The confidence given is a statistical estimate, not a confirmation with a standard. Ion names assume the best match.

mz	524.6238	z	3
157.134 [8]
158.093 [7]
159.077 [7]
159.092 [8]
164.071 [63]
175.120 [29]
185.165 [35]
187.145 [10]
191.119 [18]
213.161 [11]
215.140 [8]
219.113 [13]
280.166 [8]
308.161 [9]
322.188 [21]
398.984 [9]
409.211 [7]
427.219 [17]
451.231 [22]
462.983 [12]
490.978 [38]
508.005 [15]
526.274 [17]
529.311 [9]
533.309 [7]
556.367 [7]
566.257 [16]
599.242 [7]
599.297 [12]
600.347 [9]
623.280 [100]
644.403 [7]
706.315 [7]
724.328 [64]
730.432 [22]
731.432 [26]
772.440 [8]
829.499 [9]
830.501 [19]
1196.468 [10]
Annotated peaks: 158.093 [y1-NH3] | 175.120 [y1] | 529.311 [y5] | 533.309 [b6] | 600.347 [y6] | 772.440 [b9]
Top hit: VPAPPAPAAAEASGIPR (90%)
Molecular formula: C70H114N20O21 | Monoisotopic mass: 1570.8467 Da | Bonds covered: 5 of 16 | Measured neutral mass: 1570.850 Da

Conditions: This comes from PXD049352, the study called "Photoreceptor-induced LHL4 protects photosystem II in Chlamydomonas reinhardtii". organism=Chlamydomonas reinhardtii. The digesting enzyme was trypsin. Acquired on Orbitrap Exploris 480.